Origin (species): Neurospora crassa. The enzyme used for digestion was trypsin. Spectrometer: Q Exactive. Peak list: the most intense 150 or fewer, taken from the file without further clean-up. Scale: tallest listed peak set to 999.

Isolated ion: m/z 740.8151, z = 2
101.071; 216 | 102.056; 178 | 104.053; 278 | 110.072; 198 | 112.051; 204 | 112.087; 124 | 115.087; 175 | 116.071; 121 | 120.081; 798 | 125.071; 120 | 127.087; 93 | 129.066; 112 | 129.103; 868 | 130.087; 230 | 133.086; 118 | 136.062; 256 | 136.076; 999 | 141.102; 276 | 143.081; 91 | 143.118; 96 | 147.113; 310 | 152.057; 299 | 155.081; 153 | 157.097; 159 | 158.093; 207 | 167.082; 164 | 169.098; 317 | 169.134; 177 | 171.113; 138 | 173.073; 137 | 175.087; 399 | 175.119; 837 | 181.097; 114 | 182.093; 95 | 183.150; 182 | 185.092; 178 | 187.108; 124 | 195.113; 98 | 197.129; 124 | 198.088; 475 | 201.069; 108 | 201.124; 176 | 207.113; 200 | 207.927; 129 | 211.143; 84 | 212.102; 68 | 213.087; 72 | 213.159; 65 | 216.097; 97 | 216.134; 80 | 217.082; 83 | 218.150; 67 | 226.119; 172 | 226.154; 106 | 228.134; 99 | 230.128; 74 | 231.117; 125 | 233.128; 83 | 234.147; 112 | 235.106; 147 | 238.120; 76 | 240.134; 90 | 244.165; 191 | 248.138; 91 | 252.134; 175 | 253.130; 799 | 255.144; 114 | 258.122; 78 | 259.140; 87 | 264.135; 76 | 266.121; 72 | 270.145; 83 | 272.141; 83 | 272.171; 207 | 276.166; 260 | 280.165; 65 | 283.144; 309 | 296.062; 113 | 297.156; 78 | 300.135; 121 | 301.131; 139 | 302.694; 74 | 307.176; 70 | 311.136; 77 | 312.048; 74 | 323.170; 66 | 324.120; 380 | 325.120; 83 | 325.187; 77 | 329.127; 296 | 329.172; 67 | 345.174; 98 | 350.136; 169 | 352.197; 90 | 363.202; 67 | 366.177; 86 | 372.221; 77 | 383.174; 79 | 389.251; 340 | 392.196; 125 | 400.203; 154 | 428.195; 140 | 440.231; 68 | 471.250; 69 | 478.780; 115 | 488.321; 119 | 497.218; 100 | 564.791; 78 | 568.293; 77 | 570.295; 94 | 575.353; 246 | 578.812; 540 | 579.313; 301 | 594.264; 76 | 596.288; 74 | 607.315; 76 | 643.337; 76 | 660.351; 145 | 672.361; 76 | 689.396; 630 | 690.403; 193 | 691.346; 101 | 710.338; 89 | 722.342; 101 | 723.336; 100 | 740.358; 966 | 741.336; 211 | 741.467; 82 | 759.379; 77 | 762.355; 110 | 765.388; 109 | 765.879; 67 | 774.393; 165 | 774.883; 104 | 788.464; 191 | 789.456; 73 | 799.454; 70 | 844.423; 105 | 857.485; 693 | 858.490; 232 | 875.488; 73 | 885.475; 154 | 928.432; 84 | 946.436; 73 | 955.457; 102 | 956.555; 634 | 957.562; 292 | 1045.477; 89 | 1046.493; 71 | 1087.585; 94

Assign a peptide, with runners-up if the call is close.
  AGS[Phospho]MVS[Phospho]VNSVLTR: 99%

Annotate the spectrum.
101.071 [a2] | 104.053 [imm(M)] | 112.087 [imm(R-NH3)] | 129.066 [b2] | 158.093 [y1-NH3] | 175.119 [y1] | 198.088 [b3-H3PO4] | 259.140 [y2-NH3] | 276.166 [y2] | 296.062 [b3] | 329.127 [b4-H3PO4] | 372.221 [y3-NH3] | 389.251 [y3] | 428.195 [b5-H3PO4] | 478.780 [y9-H3PO4(2+)] | 488.321 [y4] | 575.353 [y5] | 672.361 [y6-NH3] | 689.396 [y6] | 690.403 [y6 13C] | 788.464 [y7] | 857.485 [y8-H3PO4] | 858.490 [y8-H3PO4 13C] | 955.457 [y8] | 956.555 [y9-H3PO4] | 957.562 [y9-H3PO4 13C] | 1087.585 [y10-H3PO4]

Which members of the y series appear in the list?
y1, y2, y3, y4, y5, y6, y7 and y8.

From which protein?
Myb-like domain-containing protein (NCU01991, Q7SFP0), residues 107 to 119.

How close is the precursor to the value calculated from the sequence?
Computed m/z 740.8170, giving -2.5 ppm error.